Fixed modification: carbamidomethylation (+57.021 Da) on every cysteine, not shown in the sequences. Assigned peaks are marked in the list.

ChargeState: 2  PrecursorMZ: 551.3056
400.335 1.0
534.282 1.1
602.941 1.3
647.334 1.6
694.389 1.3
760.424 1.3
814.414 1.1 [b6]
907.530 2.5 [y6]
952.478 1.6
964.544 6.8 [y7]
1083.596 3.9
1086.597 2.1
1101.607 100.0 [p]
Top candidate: HGK[+86.0368]YELLR (uncertain)

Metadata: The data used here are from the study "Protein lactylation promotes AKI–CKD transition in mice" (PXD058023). Source species: Mus musculus. The sample: material: kidney. Cleavage enzyme: trypsin. Recorded on timsTOF Pro. Fragment peaks have been charge-reduced to 1+ wherever their charge could be determined.